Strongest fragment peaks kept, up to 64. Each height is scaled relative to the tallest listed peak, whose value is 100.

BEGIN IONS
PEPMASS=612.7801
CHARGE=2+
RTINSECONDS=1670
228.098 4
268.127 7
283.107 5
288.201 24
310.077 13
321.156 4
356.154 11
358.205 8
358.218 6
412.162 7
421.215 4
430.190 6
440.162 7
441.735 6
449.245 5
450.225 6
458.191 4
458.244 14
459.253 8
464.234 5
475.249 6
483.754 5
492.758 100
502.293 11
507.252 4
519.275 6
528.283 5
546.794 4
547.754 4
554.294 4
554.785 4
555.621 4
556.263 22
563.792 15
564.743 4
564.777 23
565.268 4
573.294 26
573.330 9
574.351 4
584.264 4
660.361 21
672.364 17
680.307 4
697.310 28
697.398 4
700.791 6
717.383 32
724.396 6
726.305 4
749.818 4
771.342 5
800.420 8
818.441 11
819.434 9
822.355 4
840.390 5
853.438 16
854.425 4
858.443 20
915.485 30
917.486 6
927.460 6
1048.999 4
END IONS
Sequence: AAS(+79.97)PTGSAVDIR
Certainty: 0.99
Other contenders: none found
Formula: C47H82N15O21P
Calculated monoisotopic mass: 1223.5547 Da
Error: -7.4 ppm
Backbone bonds with an ion: 6 of 11
Protein match: Neuroblast differentiation-associated protein AHNAK (AHNAK, Q09666)
Protein positions: 214-225
Taxon: Homo sapiens
Precursor neutral mass: 1223.546 Da
Peptide ends: one end was not made by the enzyme
Order not shown by the fragments: A1-S3, P4-T5, V9-D10, I11-R12
Ions assigned:
y2: 288.201
b3: 310.077
y9^2: 458.244
y10-98^2: 492.758
y4: 502.293
precursor-98^2: 563.792
y5: 573.330
y6: 660.361
y7: 717.383
y8-18: 800.420
y9: 915.485

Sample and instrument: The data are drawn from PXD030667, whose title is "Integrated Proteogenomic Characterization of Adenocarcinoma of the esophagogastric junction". organism=Homo sapiens. Protein cleavage by trypsin. Acquisition was done on autoflex.